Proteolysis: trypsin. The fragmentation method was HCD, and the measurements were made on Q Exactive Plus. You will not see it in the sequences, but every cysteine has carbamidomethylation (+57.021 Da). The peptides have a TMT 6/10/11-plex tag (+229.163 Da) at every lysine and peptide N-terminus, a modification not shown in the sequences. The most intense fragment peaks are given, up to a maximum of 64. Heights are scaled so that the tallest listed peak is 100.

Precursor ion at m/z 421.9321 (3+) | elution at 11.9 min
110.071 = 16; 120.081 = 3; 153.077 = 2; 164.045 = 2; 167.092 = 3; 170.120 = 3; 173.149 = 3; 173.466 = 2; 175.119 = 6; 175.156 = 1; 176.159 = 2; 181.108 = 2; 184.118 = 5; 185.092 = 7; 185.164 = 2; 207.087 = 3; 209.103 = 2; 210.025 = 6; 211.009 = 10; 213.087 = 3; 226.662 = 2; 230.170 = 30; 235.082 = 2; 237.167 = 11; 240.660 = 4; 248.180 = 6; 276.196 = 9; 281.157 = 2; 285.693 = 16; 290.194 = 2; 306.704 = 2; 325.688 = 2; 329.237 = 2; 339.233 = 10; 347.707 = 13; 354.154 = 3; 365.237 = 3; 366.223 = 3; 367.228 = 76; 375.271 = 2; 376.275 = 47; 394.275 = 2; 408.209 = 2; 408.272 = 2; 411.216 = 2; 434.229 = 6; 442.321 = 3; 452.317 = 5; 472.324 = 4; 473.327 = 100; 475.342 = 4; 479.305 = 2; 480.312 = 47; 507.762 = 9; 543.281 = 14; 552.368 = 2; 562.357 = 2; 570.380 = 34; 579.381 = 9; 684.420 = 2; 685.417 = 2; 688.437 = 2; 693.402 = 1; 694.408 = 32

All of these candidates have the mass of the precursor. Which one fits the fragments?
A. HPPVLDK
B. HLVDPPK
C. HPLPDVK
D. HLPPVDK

The answer is HLVDPPK, option B.

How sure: high
Peaks accounted for:
110.071	Imm-H
184.118	b(1)(2+)
185.092	DP-CO internal
213.087	DP internal
230.170	whole tag
237.167	y(2)(2+)
240.660	b(2)(2+)
285.693	y(3)(2+)
290.194	b(3)(2+)
339.233	a(1)
347.707	b(4)(2+)
367.228	b(1)
376.275	y(1)
452.317	a(2)
473.327	y(2)
480.312	b(2)
552.368	y(3)-H2O
570.380	y(3)
579.381	b(3)
694.408	b(4)